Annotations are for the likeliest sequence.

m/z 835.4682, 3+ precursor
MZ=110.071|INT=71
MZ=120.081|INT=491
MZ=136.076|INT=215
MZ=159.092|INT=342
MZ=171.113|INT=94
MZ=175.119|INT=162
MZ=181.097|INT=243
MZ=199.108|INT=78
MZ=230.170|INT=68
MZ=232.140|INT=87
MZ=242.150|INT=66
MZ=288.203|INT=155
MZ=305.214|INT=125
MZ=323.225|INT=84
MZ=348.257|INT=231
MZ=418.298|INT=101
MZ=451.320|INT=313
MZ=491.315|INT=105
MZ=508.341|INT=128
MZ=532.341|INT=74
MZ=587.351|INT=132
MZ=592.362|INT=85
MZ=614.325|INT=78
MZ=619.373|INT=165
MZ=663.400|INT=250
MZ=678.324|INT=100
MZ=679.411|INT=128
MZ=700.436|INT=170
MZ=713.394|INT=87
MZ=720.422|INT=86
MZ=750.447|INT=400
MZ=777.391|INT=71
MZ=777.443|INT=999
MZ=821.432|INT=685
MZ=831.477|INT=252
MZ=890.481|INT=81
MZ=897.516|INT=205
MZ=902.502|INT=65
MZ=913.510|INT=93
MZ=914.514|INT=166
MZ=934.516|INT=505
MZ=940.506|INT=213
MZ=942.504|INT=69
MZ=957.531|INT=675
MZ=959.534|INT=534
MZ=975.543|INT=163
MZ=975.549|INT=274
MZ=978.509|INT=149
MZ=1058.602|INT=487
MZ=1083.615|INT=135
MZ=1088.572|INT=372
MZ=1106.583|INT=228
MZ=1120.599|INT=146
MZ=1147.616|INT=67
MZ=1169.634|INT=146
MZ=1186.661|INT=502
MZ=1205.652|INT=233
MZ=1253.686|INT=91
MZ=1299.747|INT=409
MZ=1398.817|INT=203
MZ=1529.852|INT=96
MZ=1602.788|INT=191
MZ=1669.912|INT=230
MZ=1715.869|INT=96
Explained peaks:
175.119: y1 +R
288.203: y2 +L
587.351: y5 +VAE
700.436: y6 +L
831.477: y7 +M
959.534: y8 +Q
1058.602: y9 +V
1186.661: y10 +Q
1299.747: y11 +L
1398.817: y12 +V
1529.852: y13 +M
418.298: b1 +(tmtpro)-L
592.362: b3 +SS
663.400: b4 +A
777.443: b5 +N
975.543: b7 +PT
1106.583: b8 +M
1205.652: b9 +V
942.504: y8-NH3
1169.634: y10-NH3
957.531: b7-H2O
1088.572: b8-H2O
171.113: VA internal
181.097: PT-H2O internal
199.108: PT internal
242.150: LQ internal
305.214: whole tag
Likeliest peptide: (tmtpro)-LSSANPTMVLQVQMLVAELR
Confidence in the match: near certain
Other candidates: none found
Formula: C103[13C]7H191N27[15N]2O32S2 | Monoisotopic mass: 2503.3827 Da | Error: +0.0 ppm | Intensity explained: 51% | Bond coverage: 15 of 19 | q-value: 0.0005 | Measured neutral mass: 2503.383 Da | Stretches of unproven order: P6-T7, V16-E18

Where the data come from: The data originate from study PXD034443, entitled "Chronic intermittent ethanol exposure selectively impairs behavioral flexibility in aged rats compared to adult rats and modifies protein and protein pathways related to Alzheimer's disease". In terms of species, the sample is from Rattus norvegicus. Recorded for this sample: material: hippocampus; time: aged (70 weeks old at start); tmt mix: ethanol gavage and water gavage rats; fraction: 5. The proteins were cleaved with trypsin. Measured on Q Exactive HF.